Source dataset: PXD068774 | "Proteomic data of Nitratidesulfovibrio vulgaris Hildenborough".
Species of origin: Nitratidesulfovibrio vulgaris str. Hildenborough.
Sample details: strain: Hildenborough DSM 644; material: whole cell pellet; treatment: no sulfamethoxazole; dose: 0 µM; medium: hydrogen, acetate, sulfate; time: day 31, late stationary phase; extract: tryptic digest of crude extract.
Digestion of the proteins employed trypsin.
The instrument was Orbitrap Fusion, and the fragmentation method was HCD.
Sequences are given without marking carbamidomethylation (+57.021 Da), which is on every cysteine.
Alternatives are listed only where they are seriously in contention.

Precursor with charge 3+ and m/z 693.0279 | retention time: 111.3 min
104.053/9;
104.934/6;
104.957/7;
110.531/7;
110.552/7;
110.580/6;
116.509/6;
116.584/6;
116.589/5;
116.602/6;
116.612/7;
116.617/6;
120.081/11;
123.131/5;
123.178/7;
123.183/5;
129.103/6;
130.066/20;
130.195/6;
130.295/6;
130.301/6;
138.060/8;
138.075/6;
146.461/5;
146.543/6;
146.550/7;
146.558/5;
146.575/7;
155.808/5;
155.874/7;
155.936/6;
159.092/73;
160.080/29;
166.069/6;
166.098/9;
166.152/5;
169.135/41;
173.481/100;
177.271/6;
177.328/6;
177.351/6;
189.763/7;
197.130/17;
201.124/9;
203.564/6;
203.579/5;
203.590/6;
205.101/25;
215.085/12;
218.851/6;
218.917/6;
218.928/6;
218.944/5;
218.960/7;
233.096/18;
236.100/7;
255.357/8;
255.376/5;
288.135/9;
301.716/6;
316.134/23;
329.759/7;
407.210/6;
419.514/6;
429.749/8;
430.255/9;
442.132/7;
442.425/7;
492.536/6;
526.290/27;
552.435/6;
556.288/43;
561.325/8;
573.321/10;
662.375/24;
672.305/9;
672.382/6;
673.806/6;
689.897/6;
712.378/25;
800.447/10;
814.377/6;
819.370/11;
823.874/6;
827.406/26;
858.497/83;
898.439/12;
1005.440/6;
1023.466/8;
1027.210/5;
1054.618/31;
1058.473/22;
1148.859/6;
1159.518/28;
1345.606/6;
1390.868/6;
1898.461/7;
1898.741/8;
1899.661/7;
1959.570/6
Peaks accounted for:
y5: 561.325
y6 +T: 662.375
y8 +PV: 858.497
y8^2: 429.749
y10 +PV: 1054.618
b2 +MT: 233.096
b9: 1023.466
y1-18: 129.103
b2-18: 215.085
b7-18: 672.305
b8-18: 819.370
a2: 205.101
int PVTLD: 526.290
imm M: 104.053
imm F: 120.081
imm W: 159.092
Peptide call: MTLADGTFWPVPVTLDVSK (0.90)
Modified residues: none
Chemical formula: C96H149N21O28S
Precursor mass error: +0.8 ppm
Intensity explained: 30%
Cleavages seen: 5 of 18
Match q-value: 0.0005
Source protein: sulfate adenylyltransferase (sat, Q72CI8)
Residues: 73-91
Order not shown by the fragments: M1-T2, L3-W9, P10-V11, P12-V13, L15-K19
Probably mixed in: MTTVEGLWTCADGVGASGHK (3+), giving y6 556.288, y8 712.378, y9 827.406, y10 898.439, y11 1058.473, y12 1159.518, y13 1345.606